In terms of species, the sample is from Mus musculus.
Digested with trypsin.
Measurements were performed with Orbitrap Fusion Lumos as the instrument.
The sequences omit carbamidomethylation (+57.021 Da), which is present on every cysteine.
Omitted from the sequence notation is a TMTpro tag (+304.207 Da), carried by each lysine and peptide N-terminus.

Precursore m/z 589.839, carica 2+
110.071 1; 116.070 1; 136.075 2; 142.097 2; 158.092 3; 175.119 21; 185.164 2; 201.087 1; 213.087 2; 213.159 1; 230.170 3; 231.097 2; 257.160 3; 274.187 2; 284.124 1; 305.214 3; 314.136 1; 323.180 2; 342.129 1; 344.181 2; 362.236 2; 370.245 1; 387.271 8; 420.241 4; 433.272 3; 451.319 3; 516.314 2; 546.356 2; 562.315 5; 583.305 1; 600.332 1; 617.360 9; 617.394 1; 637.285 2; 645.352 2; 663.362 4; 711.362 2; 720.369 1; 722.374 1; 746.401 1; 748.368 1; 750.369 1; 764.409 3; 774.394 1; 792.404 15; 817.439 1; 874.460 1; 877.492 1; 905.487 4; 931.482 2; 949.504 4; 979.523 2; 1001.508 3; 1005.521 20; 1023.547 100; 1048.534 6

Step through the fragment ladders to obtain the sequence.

The precursor, m/z 589.839 with charge state 2+, has neutral mass 1177.663 Da.

Reading from the C-terminal end, the y series starts at water plus a proton (19.018):
y1 175.119: +156.101 = R
y2 274.187: +99.068 = V
y3 387.271: +113.084 = L/I
y4 516.314: +129.043 = E
y5 617.360: +101.046 = T
y6 746.401: +129.041 = E
y7 817.439: +71.038 = A
How far from the last y ion to MH+? 361.23 = G with the terminal +304.21

b ions, from the N-terminus, starting at a proton (1.007):
b1 362.236: +361.229 = G with the terminal +304.21
b2 433.272: +71.036 = A
b3 562.315: +129.043 = E
b4 663.362: +101.047 = T
b5 792.404: +129.042 = E
b6 905.487: +113.083 = L/I
Whole peptide (MH+, less water) minus the last b ion: 255.17 = a gap that fits R + V (order open)

Spectrum assigned to GAETELVR (calc. 1177.663 Da). Telling L from I takes more than these masses.

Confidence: confident
Interpreted peaks: [(175.12, "y1"), (274.19, "y2"), (387.27, "y3"), (516.31, "y4"), (617.36, "y5"), (746.40, "y6"), (817.44, "y7"), (362.24, "b1"), (433.27, "b2"), (562.32, "b3"), (663.36, "b4"), (792.40, "b5"), (905.49, "b6"), (158.09, "y1-NH3"), (257.16, "y2-NH3"), (370.25, "y3-NH3"), (600.33, "y5-NH3"), (645.35, "b4-H2O"), (774.39, "b5-H2O"), (764.41, "a5"), (877.49, "a6"), (344.18, "internal TEL"), (305.21, "cleaved tag")]